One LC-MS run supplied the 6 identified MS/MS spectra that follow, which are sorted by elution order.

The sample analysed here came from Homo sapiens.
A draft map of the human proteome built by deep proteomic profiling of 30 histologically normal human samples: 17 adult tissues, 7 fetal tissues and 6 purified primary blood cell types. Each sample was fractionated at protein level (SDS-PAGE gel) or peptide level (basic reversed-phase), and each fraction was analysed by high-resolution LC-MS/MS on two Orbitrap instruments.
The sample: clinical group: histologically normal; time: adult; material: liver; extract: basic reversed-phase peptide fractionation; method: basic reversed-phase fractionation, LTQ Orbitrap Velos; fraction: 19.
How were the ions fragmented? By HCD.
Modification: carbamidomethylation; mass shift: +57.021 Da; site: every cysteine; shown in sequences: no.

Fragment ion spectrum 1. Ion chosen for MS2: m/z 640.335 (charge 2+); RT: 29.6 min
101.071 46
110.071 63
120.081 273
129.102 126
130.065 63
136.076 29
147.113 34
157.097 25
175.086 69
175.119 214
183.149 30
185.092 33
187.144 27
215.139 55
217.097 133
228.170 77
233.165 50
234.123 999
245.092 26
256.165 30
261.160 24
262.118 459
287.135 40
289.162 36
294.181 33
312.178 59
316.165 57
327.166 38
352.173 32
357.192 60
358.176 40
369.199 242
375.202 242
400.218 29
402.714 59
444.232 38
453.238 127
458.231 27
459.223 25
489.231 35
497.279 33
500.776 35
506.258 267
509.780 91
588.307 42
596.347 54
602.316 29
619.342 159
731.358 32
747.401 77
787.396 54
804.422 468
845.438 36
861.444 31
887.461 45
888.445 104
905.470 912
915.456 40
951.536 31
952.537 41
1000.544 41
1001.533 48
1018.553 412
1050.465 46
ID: NFLTGQLHGHR
Confidence in the match: 99%
Explained intensity: 83%
Cleavages seen: 9 of 10
Protein's organism: Homo sapiens
Annotation: 101.071 -> immonium Q, 110.071 -> immonium H, 120.081 -> immonium F, 175.119 -> y1, 187.144 -> LT-CO internal, 215.139 -> LT internal, 233.165 -> FL-CO internal, 234.123 -> a2, 245.092 -> b2-NH3, 261.160 -> FL internal, 262.118 -> b2, 287.135 -> TGQ internal, 312.178 -> y2, 352.173 -> y3-NH3, 357.192 -> b3-H2O, 358.176 -> b3-NH3, 369.199 -> y3, 375.202 -> b3, 400.218 -> LTGQ internal, 402.714 -> y7²⁺, 444.232 -> y8-H2O²⁺, 453.238 -> y8²⁺, 459.223 -> b4-NH3, 489.231 -> y4-NH3, 500.776 -> y9-H2O²⁺, 506.258 -> y4, 509.780 -> y9²⁺, 602.316 -> y5-NH3, 619.342 -> y5, 747.401 -> y6, 787.396 -> y7-NH3, 804.422 -> y7, 887.461 -> y8-H2O, 888.445 -> y8-NH3, 905.470 -> y8, 1000.544 -> y9-H2O, 1001.533 -> y9-NH3, 1018.553 -> y9

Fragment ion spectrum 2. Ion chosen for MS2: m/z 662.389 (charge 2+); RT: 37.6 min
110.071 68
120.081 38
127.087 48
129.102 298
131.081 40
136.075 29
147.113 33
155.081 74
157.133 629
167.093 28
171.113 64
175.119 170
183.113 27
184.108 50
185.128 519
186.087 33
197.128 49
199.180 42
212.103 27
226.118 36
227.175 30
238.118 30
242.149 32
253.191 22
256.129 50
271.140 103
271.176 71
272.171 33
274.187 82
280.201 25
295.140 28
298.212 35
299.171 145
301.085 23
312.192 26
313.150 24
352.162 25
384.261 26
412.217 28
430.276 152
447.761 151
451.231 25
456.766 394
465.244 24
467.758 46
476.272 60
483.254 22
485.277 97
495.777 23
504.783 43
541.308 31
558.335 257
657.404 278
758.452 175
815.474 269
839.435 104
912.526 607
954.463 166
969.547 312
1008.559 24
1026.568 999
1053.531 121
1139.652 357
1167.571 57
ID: AILGGPGTVQGVVR
Confidence in the match: 99%
Explained intensity: 77%
Cleavages seen: 11 of 13
Protein's organism: Homo sapiens
Annotation: 127.087 -> GP-CO internal, 155.081 -> GP internal, 157.133 -> a2, 171.113 -> LG internal, 175.119 -> y1, 185.128 -> b2, 186.087 -> QG internal, 199.180 -> IL-CO internal, 212.103 -> GGP internal, 227.175 -> IL internal, 238.118 -> PGT-H2O internal, 256.129 -> PGT internal, 274.187 -> y2, 280.201 -> b3-H2O, 298.212 -> b3, 313.150 -> GPGT internal, 430.276 -> y4, 447.761 -> y9-H2O²⁺, 456.766 -> y9²⁺, 476.272 -> y10-H2O²⁺, 483.254 -> PGTVQ internal, 485.277 -> y10²⁺, 504.783 -> y11-H2O²⁺, 541.308 -> y5-NH3, 558.335 -> y5, 657.404 -> y6, 758.452 -> y7, 815.474 -> y8, 912.526 -> y9, 969.547 -> y10, 1008.559 -> y11-H2O, 1026.568 -> y11, 1139.652 -> y12

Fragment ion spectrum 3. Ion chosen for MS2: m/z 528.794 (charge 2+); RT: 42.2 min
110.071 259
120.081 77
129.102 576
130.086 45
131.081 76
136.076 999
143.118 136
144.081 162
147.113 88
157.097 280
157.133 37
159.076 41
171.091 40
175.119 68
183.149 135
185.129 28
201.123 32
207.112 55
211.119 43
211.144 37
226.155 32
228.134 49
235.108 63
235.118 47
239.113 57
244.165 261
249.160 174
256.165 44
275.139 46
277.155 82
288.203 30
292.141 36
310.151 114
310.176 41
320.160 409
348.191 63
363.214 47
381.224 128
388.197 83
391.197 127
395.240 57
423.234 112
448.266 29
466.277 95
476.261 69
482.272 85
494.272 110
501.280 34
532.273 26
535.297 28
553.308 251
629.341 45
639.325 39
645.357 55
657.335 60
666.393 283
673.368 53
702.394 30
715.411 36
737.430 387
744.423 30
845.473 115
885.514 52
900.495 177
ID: (+43.01)-LYALATHPK
Confidence in the match: 99%
Explained intensity: 71%
Cleavages seen: 8 of 8
Annotation: 110.071 -> immonium H, 129.102 -> a1, 130.086 -> y1-NH3, 136.076 -> immonium Y, 147.113 -> y1, 157.097 -> b1, 157.133 -> AL-CO internal, 185.129 -> AL internal, 207.112 -> YA-CO internal, 211.119 -> TH-CO internal, 226.155 -> y2-H2O, 235.108 -> YA internal, 235.118 -> HP internal, 239.113 -> TH internal, 244.165 -> y2, 256.165 -> ALA internal, 277.155 -> y5²⁺, 292.141 -> ATH-H2O internal, 310.151 -> ATH internal, 320.160 -> b2, 348.191 -> YAL internal, 363.214 -> y3-H2O, 381.224 -> y3, 391.197 -> b3, 423.234 -> LATH internal, 482.272 -> y4, 535.297 -> y5-H2O, 553.308 -> y5, 666.393 -> y6, 737.430 -> y7, 900.495 -> y8

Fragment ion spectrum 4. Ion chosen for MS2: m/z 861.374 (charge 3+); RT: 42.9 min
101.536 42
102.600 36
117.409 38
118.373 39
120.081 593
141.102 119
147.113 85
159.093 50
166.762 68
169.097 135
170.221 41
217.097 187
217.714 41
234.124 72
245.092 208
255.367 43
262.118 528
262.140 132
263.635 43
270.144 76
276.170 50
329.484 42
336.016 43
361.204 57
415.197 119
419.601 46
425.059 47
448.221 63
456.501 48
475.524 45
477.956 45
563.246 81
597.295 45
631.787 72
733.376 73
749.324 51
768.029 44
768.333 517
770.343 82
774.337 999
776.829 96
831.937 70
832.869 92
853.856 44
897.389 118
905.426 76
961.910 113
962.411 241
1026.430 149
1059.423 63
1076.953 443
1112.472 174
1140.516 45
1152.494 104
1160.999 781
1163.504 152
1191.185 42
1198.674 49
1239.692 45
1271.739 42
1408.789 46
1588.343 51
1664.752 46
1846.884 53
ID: FNPATEEELCQ(+0.98)VEEGDKEDVDK
Confidence in the match: 99%
Explained intensity: 67%
Cleavages seen: 14 of 21
Protein's organism: Homo sapiens
Annotation: 120.081 -> immonium F, 141.102 -> PA-CO internal, 147.113 -> y1, 169.097 -> PA internal, 234.124 -> a2, 245.092 -> b2-NH3, 262.118 -> b2, 262.140 -> y2, 270.144 -> PAT internal, 361.204 -> y3, 631.787 -> y11²⁺, 733.376 -> y6, 774.337 -> y20³⁺, 832.869 -> y14²⁺, 897.389 -> y15²⁺, 905.426 -> y8, 961.910 -> y16²⁺, 962.411 -> y16²⁺ M+1, 1026.430 -> y17²⁺, 1076.953 -> y18²⁺, 1112.472 -> y19²⁺, 1160.999 -> b20²⁺, 1163.504 -> y10, 1664.752 -> y14

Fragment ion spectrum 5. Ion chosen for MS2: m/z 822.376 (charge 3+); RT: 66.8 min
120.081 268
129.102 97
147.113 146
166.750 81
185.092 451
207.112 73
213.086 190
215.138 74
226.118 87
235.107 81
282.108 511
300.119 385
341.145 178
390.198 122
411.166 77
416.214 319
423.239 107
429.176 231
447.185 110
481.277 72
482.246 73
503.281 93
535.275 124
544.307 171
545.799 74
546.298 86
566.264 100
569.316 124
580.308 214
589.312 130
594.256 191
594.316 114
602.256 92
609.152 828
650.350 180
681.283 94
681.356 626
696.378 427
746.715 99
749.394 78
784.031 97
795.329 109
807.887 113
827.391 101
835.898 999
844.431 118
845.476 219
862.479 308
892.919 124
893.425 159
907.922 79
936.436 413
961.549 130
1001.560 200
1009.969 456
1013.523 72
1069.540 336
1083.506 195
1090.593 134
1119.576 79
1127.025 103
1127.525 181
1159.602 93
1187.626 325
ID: DPSFFSNPQDFNPQHFLNEKG
Confidence in the match: 90%
Explained intensity: 47%
Cleavages seen: 9 of 20
Protein's organism: Homo sapiens
Annotation: 120.081 -> immonium F, 185.092 -> a2, 207.112 -> SF-CO internal, 213.086 -> b2, 226.118 -> PQ internal, 235.107 -> SF internal, 282.108 -> b3-H2O, 300.119 -> b3, 341.145 -> PQD internal, 429.176 -> b4-H2O, 447.185 -> b4, 535.275 -> y9²⁺, 566.264 -> a5, 594.256 -> b5, 602.256 -> PQDFN internal, 681.283 -> b6, 784.031 -> y20³⁺, 795.329 -> b7, 835.898 -> y14²⁺, 844.431 -> y7, 892.919 -> y15²⁺, 893.425 -> y15²⁺ M+1, 936.436 -> y16²⁺, 1069.540 -> y9, 1083.506 -> y18²⁺, 1127.025 -> y19²⁺, 1127.525 -> y19²⁺ M+1

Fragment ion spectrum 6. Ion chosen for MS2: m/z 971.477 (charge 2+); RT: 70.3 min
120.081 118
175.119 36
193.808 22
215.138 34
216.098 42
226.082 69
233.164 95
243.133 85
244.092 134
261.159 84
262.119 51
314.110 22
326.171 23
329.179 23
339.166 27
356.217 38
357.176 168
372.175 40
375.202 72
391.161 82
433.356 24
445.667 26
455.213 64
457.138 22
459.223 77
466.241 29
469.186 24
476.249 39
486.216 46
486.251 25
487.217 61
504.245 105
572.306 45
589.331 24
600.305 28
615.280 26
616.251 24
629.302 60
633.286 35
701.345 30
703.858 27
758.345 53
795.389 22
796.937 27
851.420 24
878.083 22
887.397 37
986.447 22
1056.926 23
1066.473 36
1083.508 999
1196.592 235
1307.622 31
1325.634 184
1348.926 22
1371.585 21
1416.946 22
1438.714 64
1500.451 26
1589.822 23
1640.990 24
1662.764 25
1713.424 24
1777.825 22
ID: LFNELEIPVEEYSFGR
Confidence in the match: 99%
Explained intensity: 79%
Cleavages seen: 11 of 15
Protein's organism: Homo sapiens
Annotation: 120.081 -> immonium F, 175.119 -> y1, 215.138 -> EL-CO internal, 216.098 -> NE-CO internal, 226.082 -> NE-H2O internal, 233.164 -> a2, 243.133 -> EL internal, 244.092 -> NE internal, 261.159 -> b2, 262.119 -> FN internal, 326.171 -> PVE internal, 339.166 -> NEL-H2O internal, 356.217 -> LEI internal, 357.176 -> NEL internal, 372.175 -> ELE internal, 375.202 -> b3, 391.161 -> FNE internal, 455.213 -> PVEE internal, 466.241 -> y4, 476.249 -> a4, 486.216 -> NELE internal, 487.217 -> b4-NH3, 504.245 -> b4, 600.305 -> b5-NH3, 629.302 -> y5, 758.345 -> y6, 986.447 -> y8, 1066.473 -> y9-NH3, 1083.508 -> y9, 1196.592 -> y10, 1307.622 -> y11-H2O, 1325.634 -> y11, 1438.714 -> y12